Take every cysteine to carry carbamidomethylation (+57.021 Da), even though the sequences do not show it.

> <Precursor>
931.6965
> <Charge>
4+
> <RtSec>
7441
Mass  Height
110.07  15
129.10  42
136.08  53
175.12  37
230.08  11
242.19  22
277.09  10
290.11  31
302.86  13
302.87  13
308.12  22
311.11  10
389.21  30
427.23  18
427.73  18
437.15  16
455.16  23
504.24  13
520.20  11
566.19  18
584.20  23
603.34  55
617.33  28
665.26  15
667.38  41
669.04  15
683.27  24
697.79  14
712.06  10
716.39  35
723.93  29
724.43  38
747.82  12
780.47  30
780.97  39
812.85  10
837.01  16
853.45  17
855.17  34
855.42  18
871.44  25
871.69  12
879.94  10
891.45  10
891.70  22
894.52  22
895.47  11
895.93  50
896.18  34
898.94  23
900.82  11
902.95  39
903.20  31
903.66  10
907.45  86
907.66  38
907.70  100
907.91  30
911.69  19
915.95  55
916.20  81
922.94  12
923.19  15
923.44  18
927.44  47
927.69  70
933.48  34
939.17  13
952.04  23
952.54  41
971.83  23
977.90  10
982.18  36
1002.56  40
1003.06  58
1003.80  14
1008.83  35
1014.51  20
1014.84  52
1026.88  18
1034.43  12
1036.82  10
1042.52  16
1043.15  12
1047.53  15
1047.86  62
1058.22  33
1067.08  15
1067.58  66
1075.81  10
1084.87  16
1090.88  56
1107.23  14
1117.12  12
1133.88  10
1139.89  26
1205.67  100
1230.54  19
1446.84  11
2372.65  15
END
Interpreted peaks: 1205.67 is y11+ | 927.69 is prec-NH3++++ M+1 | 1003.06 is y18++ M+1 | 603.34 is y11++ | 136.08 is Imm-Y | 1014.84 is y26+++ M+1 | 927.44 is prec-NH3++++ | 952.54 is y17++ M+1 | 667.38 is y12++ | 1002.56 is y18++ | 780.97 is y14++ M+1 | 724.43 is y13++ M+1 | 175.12 is y1+ | 716.39 is y6+ | 290.11 is b3-H2O+ | 780.47 is y14++ | 389.21 is y3+ | 723.93 is y13++ | 617.33 is y5+ | 683.27 is b6+ | 952.04 is y17++ | 455.16 is b4+ | 584.20 is b5+ | 308.12 is b3+ | 894.52 is y16++ | 1014.51 is y26+++ | 427.73 is y7++ M+1 | 566.19 is b5-H2O+ | 427.23 is y7++ | 853.45 is y7+ | 437.15 is b4-H2O+ | 837.01 is y15++ | 1067.08 is y19++ | 110.07 is Imm-H | 1047.53 is y27+++ | 665.26 is b6-H2O+ | 697.79 is b12-H3PO4++ | 504.24 is y4+ | 1446.84 is y13+ | 520.20 is b5-CH4SO+
Proposed sequence: GSYM(+15.99)EVEDNRS(+79.97)QVETDDLILKPGVVHVIDVDR (99%)
Elemental formula: C155H252N43O59PS; Bond coverage: 19 of 31; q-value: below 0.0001; Protein: Aquaporin-4 (AQP4, P55087); Protein positions: 275-306; Organism: Homo sapiens; Neutral mass: 3722.757 Da; Stretches of unproven order: G1-Y3, E7-V13, P22-V25, V30-D31

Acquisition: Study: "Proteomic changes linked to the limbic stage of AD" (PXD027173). Sample organism: Homo sapiens. Conditions of this sample: material: brain tissue, entorhinal cortex; clinical group: Alzheimer's disease (Braak stage III-IV); extract: Fe(III)-IMAC phosphopeptide enrichment. Peptides were produced with trypsin as the protease. Measured on Q Exactive HF (HCD).